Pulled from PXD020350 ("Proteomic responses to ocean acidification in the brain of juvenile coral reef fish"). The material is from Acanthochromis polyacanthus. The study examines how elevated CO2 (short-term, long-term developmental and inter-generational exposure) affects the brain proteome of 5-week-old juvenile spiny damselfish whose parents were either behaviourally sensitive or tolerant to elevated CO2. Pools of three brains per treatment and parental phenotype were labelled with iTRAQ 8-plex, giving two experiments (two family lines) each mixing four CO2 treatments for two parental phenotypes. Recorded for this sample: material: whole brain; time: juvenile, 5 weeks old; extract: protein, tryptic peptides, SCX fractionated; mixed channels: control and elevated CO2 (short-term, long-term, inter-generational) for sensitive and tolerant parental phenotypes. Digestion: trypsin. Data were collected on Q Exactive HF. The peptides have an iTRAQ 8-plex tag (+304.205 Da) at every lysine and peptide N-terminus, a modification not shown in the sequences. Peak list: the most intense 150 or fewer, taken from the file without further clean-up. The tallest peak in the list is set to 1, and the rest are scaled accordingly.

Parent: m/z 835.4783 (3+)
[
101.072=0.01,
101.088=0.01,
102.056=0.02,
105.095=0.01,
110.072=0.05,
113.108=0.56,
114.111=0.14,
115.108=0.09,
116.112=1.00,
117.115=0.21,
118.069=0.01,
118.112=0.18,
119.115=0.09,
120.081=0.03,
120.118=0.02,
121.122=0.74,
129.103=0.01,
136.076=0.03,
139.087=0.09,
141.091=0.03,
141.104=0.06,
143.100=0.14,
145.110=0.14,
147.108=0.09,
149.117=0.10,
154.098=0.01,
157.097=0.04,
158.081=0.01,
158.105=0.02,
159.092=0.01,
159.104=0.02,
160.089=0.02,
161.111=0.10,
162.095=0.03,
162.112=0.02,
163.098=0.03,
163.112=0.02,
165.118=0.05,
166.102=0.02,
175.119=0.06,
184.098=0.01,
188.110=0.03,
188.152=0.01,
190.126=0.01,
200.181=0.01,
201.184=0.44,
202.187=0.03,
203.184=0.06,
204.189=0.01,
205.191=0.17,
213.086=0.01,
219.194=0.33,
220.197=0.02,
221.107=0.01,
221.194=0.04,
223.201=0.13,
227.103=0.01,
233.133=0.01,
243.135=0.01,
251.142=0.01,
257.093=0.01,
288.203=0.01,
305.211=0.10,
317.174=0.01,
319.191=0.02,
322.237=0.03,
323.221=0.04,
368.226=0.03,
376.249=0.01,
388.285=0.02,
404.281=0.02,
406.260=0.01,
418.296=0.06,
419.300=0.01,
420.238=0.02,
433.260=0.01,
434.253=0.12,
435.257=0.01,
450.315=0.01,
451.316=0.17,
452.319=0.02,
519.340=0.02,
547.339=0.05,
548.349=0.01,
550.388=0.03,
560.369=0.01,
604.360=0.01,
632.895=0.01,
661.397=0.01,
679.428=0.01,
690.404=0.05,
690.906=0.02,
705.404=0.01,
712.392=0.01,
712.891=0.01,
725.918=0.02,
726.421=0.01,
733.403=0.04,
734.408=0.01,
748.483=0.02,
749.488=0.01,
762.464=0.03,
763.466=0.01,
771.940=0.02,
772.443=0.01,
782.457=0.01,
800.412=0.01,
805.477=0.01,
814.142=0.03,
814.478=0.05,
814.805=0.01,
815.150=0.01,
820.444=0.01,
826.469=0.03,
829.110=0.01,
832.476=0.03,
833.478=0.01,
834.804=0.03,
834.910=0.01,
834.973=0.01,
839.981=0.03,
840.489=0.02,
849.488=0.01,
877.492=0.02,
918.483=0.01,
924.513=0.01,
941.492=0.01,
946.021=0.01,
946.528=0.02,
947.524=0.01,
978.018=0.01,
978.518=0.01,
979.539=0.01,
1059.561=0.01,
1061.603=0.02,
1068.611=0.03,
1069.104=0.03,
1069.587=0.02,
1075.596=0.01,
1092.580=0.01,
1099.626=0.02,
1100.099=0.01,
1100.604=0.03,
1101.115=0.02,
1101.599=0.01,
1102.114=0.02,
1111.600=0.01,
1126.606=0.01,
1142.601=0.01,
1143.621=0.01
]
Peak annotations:
116.112	reporter
121.122	reporter
113.108	reporter
117.115	reporter
118.112	reporter
451.316	y(1)
114.111	reporter
434.253	b(1)
305.211	intact tag
115.108	reporter
119.115	reporter
814.478	precursor-64^3+ M+1
690.404	b(7)^2+
547.339	b(2)
733.403	b(4)
762.464	y(4)-64
814.142	precursor-64^3+
832.476	b(5)
839.981	b(10)^2+
826.469	y(4)
550.388	y(2)
120.118	reporter
690.906	b(7)^2+ M+1
725.918	b(8)^2+
840.489	b(10)^2+ M+1
452.319	y(1) M+1
102.056	immonium E
519.340	a(2)
877.492	y(10)-18^2+
814.805	precursor-64^3+ M+2
833.478	b(5) M+1
604.360	b(3)
734.408	b(4) M+1
782.457	b(9)^2+
406.260	a(1)
435.257	b(1) M+1
726.421	b(8)^2+ M+1
705.404	a(4)
941.492	y(5)
763.466	y(4)-64 M+1
679.428	y(3)
978.518	b(12)^2+ M+1
978.018	b(12)^2+
632.895	b(6)^2+
979.539	y(12)^2+
Assignment: ELGEVKDALDM[Oxidation]EVK
Confidence in the match: fairly high
Chemical formula: C88[13C]21H186N25[15N]3O35S
Mass error: +6.3 ppm
Explained intensity: 54%
Cleavages seen: 13 of 13
Precursor neutral mass: 2503.413 Da
Order not shown by the fragments: none